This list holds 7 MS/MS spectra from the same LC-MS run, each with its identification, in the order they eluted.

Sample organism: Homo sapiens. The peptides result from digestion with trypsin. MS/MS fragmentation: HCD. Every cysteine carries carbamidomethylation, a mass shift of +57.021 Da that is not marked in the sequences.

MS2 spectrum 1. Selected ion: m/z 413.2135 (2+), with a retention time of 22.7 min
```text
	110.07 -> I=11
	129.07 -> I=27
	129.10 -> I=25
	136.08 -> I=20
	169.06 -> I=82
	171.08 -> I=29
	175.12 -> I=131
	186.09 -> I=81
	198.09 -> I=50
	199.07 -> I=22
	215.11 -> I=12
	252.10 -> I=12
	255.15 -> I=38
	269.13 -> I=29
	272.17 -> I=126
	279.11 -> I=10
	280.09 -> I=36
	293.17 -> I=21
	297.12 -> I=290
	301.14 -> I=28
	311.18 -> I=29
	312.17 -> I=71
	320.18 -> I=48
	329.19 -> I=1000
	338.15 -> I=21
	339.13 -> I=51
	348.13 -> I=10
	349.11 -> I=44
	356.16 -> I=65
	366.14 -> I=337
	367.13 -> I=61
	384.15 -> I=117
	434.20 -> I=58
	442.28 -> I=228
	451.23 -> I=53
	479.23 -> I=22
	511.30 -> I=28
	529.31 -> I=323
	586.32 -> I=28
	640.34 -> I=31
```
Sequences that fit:
* [Gln->pyro-Glu]-QGQSLGPR (0.99)
Elemental formula: C34H56N12O12 | Matched intensity: 84% | Backbone bonds with an ion: 6 of 7 | Measured neutral mass: 824.412 Da
Marked peaks:
y3: 329.19
b4-H2O: 366.14
y5: 529.31
b3: 297.12
y4: 442.28
y1: 175.12
y2: 272.17
b4: 384.15
b2: 169.06
int. GQ: 186.09
y3-NH3: 312.17
a4: 356.16
y6-H2O++: 320.18
y2-NH3: 255.15
b3-NH3: 280.09
y6-NH3: 640.34
a3: 269.13
y3-H2O: 311.18
y5-H2O: 511.30
b5-H2O: 479.23
b3-H2O: 279.11

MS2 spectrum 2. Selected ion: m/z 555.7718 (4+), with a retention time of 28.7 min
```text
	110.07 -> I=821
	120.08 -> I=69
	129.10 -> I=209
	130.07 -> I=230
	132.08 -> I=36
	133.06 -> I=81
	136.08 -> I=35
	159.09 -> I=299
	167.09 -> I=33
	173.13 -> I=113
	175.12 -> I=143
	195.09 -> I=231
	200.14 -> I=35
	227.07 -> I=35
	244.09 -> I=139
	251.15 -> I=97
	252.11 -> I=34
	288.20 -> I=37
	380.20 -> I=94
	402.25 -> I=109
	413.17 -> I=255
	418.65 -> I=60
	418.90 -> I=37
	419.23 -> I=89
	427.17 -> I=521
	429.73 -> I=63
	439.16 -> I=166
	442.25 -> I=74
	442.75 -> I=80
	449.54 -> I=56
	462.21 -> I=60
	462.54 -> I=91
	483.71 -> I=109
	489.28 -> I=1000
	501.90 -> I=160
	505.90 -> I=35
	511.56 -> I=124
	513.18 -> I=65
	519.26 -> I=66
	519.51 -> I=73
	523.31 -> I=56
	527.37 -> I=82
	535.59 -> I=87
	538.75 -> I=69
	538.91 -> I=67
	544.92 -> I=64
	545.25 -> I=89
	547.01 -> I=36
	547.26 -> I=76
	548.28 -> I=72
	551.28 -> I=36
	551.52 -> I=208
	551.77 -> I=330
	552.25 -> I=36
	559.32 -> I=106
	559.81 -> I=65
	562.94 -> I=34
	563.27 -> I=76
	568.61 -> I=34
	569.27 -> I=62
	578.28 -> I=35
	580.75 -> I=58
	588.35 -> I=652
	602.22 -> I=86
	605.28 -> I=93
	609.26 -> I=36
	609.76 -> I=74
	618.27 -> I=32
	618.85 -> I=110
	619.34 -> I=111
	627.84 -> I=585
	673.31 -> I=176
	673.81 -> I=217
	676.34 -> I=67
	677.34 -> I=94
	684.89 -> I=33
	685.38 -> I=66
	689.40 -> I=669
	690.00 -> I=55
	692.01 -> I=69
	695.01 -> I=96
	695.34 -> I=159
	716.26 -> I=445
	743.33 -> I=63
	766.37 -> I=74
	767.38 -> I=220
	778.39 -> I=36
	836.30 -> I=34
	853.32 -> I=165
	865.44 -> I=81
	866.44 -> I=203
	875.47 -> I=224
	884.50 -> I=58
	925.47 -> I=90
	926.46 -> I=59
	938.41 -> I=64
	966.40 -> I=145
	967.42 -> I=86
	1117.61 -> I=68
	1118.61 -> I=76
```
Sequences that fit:
* HGEDYNHIHGGKWTVSNLR (0.99)
Elemental formula: C97H142N32O29 | Matched intensity: 63% | Backbone bonds with an ion: 17 of 18 | Measured neutral mass: 2219.058 Da
Marked peaks:
y4: 489.28
immonium H: 110.07
y6: 689.40
y5: 588.35
y11++: 627.84
b7++: 427.17
b6: 716.26
precursor-NH3++++ M+1: 551.77
immonium W: 159.09
b2: 195.09
y7: 875.47
b12++ M+1: 673.81
precursor-NH3++++: 551.52
b12++: 673.31
b4: 439.16
b7: 853.32
y18+++ M+1: 695.34
b8: 966.40
y1: 175.12
b8++: 483.71
y3: 402.25
int. HI: 251.15
y18+++: 695.01
int. HGGK: 380.20
b14+++ M+1: 545.25
b5: 602.22
y10 M+1: 1118.61
y10: 1117.61
b14+++: 544.92
a8: 938.41
y7-NH3++: 429.73
b7-NH3++: 418.65
b10++: 580.75
y2: 288.20
y11+++: 418.90
b11++: 609.26
immonium Y: 136.08
int. NH: 252.11
b7-NH3: 836.30
a2: 167.09

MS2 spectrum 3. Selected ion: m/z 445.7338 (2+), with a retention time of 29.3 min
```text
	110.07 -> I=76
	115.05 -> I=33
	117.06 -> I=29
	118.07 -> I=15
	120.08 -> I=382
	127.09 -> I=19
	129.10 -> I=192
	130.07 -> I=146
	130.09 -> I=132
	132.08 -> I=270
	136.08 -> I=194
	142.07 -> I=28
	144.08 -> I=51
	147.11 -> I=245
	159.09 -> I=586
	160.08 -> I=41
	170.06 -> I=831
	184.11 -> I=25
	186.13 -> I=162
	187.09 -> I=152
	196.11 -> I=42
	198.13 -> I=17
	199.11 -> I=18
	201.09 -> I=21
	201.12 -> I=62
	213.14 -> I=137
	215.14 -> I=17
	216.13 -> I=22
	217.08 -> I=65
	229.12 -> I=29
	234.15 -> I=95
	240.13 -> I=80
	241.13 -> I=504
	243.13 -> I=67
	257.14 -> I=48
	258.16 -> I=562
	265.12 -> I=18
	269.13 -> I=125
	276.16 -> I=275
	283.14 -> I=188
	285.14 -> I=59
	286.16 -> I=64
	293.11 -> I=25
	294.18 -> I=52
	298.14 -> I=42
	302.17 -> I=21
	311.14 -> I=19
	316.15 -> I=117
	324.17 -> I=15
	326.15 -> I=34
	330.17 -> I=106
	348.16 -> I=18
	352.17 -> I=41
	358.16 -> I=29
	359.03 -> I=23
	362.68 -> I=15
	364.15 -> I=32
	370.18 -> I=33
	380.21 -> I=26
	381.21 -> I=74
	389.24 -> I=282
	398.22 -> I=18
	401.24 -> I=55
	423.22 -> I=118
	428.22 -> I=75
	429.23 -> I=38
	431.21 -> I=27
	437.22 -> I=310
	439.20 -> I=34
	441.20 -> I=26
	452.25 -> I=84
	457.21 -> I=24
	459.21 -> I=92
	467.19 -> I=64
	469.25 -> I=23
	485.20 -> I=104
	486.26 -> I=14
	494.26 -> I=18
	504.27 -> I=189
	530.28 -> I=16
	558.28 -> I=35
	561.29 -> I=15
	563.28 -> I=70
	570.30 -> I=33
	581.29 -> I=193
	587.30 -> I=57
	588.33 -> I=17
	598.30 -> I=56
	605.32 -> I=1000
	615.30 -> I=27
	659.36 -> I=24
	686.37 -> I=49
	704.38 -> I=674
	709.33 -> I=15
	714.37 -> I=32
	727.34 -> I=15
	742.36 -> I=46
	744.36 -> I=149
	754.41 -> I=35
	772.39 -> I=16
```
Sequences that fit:
* WVTDIEK (0.99)
Elemental formula: C41H63N9O13 | Matched intensity: 49% | Backbone bonds with an ion: 6 of 6 | Measured neutral mass: 889.453 Da
Marked peaks:
y5: 605.32
y6: 704.38
immonium W: 159.09
a2: 258.16
precursor-NH3++: 437.22
y3: 389.24
y2: 276.16
y1: 147.11
y1-H2O: 129.10
y4: 504.27
b6: 744.36
y1-NH3: 130.09
int. VTD: 316.15
int. TDI: 330.17
int. TDIE: 459.21
int. IE: 243.13
int. TD: 217.08
b2: 286.16
int. VT: 201.12
y5-H2O: 587.30
y6-H2O: 686.37
int. VTDI: 429.23
int. DIE: 358.16
int. DI: 229.12
int. IE-CO: 215.14
y4-H2O: 486.26

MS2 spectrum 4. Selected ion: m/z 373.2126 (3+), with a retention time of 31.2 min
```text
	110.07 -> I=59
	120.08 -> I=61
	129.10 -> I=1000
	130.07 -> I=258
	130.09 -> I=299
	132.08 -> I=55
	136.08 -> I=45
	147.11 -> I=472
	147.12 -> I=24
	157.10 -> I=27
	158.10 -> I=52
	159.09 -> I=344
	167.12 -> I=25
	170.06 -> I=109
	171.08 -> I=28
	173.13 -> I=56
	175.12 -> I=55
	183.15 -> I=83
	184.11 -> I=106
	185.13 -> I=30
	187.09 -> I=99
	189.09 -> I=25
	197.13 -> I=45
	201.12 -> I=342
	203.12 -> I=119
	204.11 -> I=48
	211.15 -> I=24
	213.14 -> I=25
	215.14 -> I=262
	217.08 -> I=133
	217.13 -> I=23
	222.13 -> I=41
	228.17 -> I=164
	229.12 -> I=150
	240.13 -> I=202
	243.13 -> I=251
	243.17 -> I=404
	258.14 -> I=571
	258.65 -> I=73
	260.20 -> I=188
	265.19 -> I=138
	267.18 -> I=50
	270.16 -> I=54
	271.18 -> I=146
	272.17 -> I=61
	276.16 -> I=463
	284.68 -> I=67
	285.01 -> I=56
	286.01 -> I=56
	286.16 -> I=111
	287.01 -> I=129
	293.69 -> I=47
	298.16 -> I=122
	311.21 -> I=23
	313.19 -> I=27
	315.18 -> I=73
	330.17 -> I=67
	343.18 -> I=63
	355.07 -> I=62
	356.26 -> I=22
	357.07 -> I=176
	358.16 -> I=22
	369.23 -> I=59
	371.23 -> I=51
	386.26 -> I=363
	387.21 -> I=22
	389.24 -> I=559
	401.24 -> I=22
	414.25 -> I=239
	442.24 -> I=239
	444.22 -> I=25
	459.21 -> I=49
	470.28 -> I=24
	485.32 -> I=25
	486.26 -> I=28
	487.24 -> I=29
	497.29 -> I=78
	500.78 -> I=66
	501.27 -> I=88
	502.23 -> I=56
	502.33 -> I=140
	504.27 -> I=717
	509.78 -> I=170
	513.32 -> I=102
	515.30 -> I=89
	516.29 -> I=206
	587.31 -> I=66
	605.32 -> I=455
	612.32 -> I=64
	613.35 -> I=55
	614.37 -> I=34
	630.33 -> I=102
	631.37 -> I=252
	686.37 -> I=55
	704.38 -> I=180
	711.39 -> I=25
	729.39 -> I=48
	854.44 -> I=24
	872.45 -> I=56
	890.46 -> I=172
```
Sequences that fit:
* VKWVTDIEK (0.99)
Elemental formula: C52H84N12O15 | Matched intensity: 65% | Backbone bonds with an ion: 8 of 8 | Measured neutral mass: 1116.616 Da
Marked peaks:
y1-H2O: 129.10
y4: 504.27
y2-H2O: 258.14
y3: 389.24
y1: 147.11
y2: 276.16
y5: 605.32
a3: 386.26
immonium W: 159.09
int. VT: 201.12
y1-NH3: 130.09
int. IE-CO: 215.14
y2-NH3++: 130.07
int. IE: 243.13
b3: 414.25
y6: 704.38
y7: 890.46
y8++: 509.78
b2: 228.17
int. DI: 229.12
int. TD: 217.08
int. WV: 286.16
b4: 513.32
y8-NH3++: 501.27
int. KW: 315.18
int. TDI: 330.17
y8-H2O++: 500.78
y5-H2O: 587.31
int. VT-CO: 173.13
int. WVTD: 502.23
y7-H2O: 872.45
y6-H2O: 686.37
y3-H2O: 371.23
int. TDIE: 459.21
b6: 729.39
b5: 614.37
y4-NH3: 487.24
y4-H2O: 486.26
a4: 485.32
b6-H2O: 711.39
int. TD-CO: 189.09
b2-NH3: 211.15
int. WVT: 387.21
int. DIE: 358.16

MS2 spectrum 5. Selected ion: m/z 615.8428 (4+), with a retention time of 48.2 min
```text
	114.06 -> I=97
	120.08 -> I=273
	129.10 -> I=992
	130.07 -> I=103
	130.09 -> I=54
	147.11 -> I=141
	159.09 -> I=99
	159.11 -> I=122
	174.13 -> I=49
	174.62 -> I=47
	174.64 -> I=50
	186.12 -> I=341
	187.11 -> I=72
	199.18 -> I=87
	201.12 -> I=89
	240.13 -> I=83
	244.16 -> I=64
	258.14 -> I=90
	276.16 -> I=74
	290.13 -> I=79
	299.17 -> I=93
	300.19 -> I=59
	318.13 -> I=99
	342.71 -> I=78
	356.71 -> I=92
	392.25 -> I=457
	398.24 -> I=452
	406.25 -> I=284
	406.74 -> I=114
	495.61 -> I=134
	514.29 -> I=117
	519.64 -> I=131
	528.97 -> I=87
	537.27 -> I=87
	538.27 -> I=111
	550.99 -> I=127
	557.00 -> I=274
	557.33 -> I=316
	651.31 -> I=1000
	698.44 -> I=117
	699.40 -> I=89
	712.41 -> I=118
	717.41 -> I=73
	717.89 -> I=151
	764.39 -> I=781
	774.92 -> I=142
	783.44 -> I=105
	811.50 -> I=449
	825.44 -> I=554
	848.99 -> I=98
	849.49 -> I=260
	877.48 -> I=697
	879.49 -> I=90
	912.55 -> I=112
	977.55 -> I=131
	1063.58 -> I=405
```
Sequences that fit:
* [Acetyl]-AGKVKWVTDIEKSVLINNFEK (0.99)
Elemental formula: C113H182N28O33 | Matched intensity: 74% | Backbone bonds with an ion: 15 of 20 | Measured neutral mass: 2459.342 Da
Marked peaks:
y5: 651.31
y1-H2O: 129.10
y6: 764.39
y7: 877.48
y14++: 825.44
b4: 398.24
b7: 811.50
y9: 1063.58
int. GK: 186.12
b7++: 406.25
immonium F: 120.08
y13++: 774.92
y1: 147.11
b13+++: 495.61
int. SV-CO: 159.11
b6: 712.41
b9++: 514.29
b8: 912.55
b14-H2O++: 783.44
y2-NH3++: 130.07
immonium W: 159.09
b15++: 848.99
b1: 114.06
b3: 299.17
b6++: 356.71
y2-H2O: 258.14
b12++: 699.40
int. VT: 201.12
y4: 537.27
y2: 276.16
y12++: 717.41
int. SV: 187.11
int. SVL: 300.19
y1-NH3: 130.09

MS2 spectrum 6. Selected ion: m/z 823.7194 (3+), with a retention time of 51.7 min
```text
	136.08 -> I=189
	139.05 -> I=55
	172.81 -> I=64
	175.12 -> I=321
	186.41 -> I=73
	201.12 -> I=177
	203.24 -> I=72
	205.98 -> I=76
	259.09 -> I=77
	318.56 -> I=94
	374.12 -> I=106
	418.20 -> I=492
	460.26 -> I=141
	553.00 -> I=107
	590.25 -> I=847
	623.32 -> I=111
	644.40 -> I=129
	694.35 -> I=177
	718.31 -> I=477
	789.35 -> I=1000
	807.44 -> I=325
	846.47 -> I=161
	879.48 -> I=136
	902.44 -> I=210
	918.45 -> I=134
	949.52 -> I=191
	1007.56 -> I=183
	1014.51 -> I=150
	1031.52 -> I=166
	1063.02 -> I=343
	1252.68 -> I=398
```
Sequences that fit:
* EVLGNYEILYDEELAQGDGADR (0.90)
Elemental formula: C106H161N27O41 | Matched intensity: 57% | Backbone bonds with an ion: 7 of 21 | Measured neutral mass: 2468.136 Da
Marked peaks:
y8: 789.35
y6: 590.25
y4: 418.20
y7: 718.31
y1: 175.12
y9: 902.44
immonium Y: 136.08
a2: 201.12
b9-NH3: 1014.51
b8: 918.45
int. EE: 259.09

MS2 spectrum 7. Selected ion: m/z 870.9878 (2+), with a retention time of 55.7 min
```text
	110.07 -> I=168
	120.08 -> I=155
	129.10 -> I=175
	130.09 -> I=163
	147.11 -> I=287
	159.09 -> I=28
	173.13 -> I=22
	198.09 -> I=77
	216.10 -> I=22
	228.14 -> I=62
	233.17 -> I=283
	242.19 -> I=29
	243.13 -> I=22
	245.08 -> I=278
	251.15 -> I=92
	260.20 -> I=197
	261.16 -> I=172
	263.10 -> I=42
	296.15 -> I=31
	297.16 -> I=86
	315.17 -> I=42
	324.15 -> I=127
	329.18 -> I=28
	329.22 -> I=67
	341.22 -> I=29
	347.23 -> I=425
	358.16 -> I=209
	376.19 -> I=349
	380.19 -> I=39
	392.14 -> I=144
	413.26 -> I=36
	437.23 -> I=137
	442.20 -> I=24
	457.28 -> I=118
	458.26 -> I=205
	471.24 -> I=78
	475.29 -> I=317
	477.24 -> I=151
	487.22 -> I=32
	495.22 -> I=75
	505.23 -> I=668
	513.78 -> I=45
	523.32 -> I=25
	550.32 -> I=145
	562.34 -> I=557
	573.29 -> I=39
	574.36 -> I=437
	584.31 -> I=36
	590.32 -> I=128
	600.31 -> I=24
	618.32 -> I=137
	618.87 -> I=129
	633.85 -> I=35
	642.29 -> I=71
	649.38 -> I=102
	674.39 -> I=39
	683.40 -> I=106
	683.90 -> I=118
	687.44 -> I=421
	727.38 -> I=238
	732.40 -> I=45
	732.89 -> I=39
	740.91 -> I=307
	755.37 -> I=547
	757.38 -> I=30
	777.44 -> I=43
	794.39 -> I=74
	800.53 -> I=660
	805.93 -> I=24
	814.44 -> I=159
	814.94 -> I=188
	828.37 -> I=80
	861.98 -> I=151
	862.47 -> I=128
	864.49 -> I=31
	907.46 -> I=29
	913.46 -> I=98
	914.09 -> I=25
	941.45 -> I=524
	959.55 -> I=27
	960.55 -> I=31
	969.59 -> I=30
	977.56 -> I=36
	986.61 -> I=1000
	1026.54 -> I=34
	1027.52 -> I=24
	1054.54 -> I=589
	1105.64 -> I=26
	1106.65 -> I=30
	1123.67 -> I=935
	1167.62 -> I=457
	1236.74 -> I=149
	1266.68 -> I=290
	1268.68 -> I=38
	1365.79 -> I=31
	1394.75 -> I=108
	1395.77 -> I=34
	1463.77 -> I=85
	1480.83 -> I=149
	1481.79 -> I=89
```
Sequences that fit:
* LFDEIHWIIVQSLK (0.99)
Elemental formula: C84H129N19O21 | Matched intensity: 93% | Backbone bonds with an ion: 13 of 13 | Measured neutral mass: 1739.961 Da
Marked peaks:
y8: 986.61
y9: 1123.67
b4: 505.23
y7: 800.53
b8: 1054.54
y9++: 562.34
b6: 755.37
b7: 941.45
b9: 1167.62
y5: 574.36
y3: 347.23
y6: 687.44
b3: 376.19
y4: 475.29
y12++: 740.91
b10: 1266.68
y1: 147.11
a2: 233.17
int. DE: 245.08
a6: 727.38
int. DEI: 358.16
y4-NH3: 458.26
y2: 260.20
y13++ M+1: 814.94
y1-H2O: 129.10
b2: 261.16
immonium H: 110.07
y1-NH3: 130.09
y13++: 814.44
immonium F: 120.08
precursor-H2O++: 861.98
a4: 477.24
y12: 1480.83
y10: 1236.74
int. FDE: 392.14
b5: 618.32
int. IHW: 437.23
y10++: 618.87
a5: 590.32
precursor-NH3++: 862.47
int. HW: 324.15
y4-H2O: 457.28
y11++ M+1: 683.90
b11: 1394.75
y11++: 683.40
a7: 913.46
int. IH: 251.15
b12: 1481.79
int. VQS-H2O: 297.16
b12-H2O: 1463.77
int. QS-H2O: 198.09
int. DEIH: 495.22
y3-H2O: 329.22
int. VQ: 228.14
int. FD: 263.10
int. VQS: 315.17
int. EIH: 380.19
y11-H2O++: 674.39
int. WII: 413.26
b9++: 584.31
b10++: 633.85
a8: 1026.54
b4-H2O: 487.22
int. HW-CO: 296.15
y11: 1365.79
y8-NH3: 969.59
y9-NH3: 1106.65
y2-H2O: 242.19
int. IVQ: 341.22
immonium W: 159.09
int. QSL: 329.18
y13-NH3++: 805.93
b5-H2O: 600.31
int. QS: 216.10
int. EI: 243.13